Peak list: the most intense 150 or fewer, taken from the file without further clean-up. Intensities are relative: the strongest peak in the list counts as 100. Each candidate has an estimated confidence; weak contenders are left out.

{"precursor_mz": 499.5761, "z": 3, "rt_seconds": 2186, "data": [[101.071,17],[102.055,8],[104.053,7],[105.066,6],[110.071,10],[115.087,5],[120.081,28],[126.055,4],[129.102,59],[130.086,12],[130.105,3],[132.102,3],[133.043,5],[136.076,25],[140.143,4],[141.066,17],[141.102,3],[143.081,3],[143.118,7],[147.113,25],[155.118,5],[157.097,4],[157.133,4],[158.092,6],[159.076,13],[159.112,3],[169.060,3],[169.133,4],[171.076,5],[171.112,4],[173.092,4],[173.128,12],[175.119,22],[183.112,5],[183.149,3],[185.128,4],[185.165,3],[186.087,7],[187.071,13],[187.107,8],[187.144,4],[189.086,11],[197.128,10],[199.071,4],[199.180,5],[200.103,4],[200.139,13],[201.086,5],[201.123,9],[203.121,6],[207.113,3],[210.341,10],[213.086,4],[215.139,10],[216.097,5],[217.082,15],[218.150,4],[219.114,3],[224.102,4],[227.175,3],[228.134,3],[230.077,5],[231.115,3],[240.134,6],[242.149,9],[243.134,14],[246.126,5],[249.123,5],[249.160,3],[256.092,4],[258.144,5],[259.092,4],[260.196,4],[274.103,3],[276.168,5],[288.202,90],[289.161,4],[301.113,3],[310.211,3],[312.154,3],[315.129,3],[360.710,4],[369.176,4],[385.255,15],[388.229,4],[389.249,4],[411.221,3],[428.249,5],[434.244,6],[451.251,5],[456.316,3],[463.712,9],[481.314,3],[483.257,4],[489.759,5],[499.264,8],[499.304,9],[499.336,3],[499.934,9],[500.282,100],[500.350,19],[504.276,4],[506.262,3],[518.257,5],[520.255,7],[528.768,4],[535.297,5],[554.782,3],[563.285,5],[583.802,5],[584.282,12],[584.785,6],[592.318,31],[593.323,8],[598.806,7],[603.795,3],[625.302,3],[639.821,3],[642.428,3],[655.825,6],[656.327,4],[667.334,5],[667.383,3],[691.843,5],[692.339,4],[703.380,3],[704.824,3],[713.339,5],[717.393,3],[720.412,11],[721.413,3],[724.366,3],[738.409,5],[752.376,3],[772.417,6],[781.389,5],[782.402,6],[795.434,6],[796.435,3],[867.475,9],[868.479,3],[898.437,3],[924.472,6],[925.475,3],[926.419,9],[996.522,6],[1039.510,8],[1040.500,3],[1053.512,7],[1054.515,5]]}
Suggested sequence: ADNAEEFKGFVNR (0.99)
Modifications: none; Molecular formula: C65H97N19O22; Backbone bonds with an ion: 12 of 12; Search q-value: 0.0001; Residues the ladder does not order: none
Marked peaks: 102.055 = immonium E | 120.081 = immonium F | 158.092 = y(1)-NH3 | 159.076 = a(2) | 169.060 = b(2)-H2O | 175.119 = y(1) | 187.071 = b(2) | 289.161 = y(2) | 301.113 = b(3) | 315.129 = int NAE | 360.710 = y(6)(2+) | 388.229 = y(3) | 434.244 = y(7)(2+) | 489.759 = y(8)-H2O(2+) | 535.297 = y(4) | 563.285 = y(9)(2+) | 592.318 = y(5) | 593.323 = y(5) 13C | 598.806 = y(10)(2+) | 655.825 = y(11)(2+) | 656.327 = y(11)(2+) 13C | 703.380 = y(6)-NH3 | 704.824 = y(12)-NH3(2+) | 713.339 = y(12)(2+) | 720.412 = y(6) | 721.413 = y(6) 13C | 867.475 = y(7) | 868.479 = y(7) 13C | 996.522 = y(8)

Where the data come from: Organism: Actinia fragacea. Recorded for this sample: material: nematocysts; extract: SDT buffer protein extract, trypsin digest. The digesting enzyme was trypsin. Instrument of acquisition: Q Exactive HF.